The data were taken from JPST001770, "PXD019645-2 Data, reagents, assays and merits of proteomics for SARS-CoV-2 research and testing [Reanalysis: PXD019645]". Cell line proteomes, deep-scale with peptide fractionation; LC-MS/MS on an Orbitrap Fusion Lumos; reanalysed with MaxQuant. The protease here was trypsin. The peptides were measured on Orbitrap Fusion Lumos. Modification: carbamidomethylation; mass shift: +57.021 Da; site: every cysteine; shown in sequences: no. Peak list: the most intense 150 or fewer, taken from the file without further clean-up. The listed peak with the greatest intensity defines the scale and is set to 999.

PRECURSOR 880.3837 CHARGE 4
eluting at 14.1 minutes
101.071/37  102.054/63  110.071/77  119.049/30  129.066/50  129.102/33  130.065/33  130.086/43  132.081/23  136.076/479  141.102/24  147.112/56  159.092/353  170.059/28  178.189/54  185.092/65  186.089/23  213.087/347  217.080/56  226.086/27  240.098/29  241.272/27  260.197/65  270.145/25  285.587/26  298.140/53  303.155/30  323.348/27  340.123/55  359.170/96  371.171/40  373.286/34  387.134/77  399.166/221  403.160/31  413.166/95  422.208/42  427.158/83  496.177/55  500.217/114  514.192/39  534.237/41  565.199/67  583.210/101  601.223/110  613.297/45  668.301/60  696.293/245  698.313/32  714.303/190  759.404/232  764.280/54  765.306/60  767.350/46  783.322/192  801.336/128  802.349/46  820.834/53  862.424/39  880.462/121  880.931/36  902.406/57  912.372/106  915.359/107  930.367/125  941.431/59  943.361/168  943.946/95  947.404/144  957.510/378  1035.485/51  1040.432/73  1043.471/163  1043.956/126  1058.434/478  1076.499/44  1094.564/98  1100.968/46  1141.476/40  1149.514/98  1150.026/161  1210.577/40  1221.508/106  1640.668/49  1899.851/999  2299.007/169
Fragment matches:
- 147.112: y1
- 260.197: y2
- 373.286: y3
- 759.404: y6
- 957.510: y8
- 1094.564: y9
- 1899.851: y16
- 1043.471: y17++
- 1100.968: y18++
- 1149.514: y19++
- 340.123: b3
- 427.158: b4
- 514.192: b5
- 601.223: b6
- 714.303: b7
- 801.336: b8
- 930.367: b9
- 1058.434: b10
- 1221.508: b11
- 129.102: y1-H2O
- 130.086: y1-NH3
- 422.208: y7-NH3++
- 941.431: y16-H2O++
- 496.177: b5-H2O
- 583.210: b6-H2O
- 696.293: b7-H2O
- 783.322: b8-H2O
- 912.372: b9-H2O
- 1040.432: b10-H2O
- 185.092: internal PD-CO
- 213.087: internal PD
- 217.080: internal SE
- 298.140: internal PAE
- 387.134: internal PCE
- 399.166: internal PDW
- 403.160: internal CEL
- 413.166: internal PAED
- 500.217: internal PCEL
- 613.297: internal PCELI
- 698.313: internal PTPCEL
- 101.071: imm. Q
- 102.054: imm. E
- 110.071: imm. H
- 136.076: imm. Y
- 159.092: imm. W
- 1150.026: y19++ M+1
Candidates:
* DSHSSSLSEQYPDWPAEDMFDHPTPCELIK (secure)
Modifications: only the fixed ones
Molecular formula: C153H220N38O54S2
Monoisotopic mass: 3517.5079 Da
Precursor error: -0.6 ppm
Bonds covered: 18 of 29
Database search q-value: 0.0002
Precursor neutral mass: 3517.506 Da